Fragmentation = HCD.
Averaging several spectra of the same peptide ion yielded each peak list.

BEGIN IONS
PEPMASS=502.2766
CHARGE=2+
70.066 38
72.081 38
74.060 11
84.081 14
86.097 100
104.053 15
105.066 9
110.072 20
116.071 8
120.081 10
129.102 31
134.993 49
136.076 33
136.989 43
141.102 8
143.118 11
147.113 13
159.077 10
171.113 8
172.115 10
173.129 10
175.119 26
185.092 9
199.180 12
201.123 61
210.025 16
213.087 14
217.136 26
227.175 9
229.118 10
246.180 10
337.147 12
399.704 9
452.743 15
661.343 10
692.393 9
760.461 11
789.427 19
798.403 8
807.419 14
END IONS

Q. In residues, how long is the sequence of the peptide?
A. 9 residues long.

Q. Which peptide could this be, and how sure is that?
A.
* VPDVVFAEK: 99%

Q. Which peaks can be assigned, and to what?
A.
70.066 → P immonium
72.081 → V immonium
84.081 → K-NH3 immonium
120.081 → F immonium
129.102 → y(1)-H2O
147.113 → y(1)
452.743 → y(8) 2+
692.393 → y(6)
789.427 → y(7)-H2O
807.419 → y(7)

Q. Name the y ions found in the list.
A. y1, y6, y7 and y8.

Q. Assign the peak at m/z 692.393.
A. It is y(6) at m/z 692.393: the last 6 residues (VVFAEK), charge 1+.

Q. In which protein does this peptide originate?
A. PTS system glucose-specific EIIA component (crr, P69783), residues 37 to 45.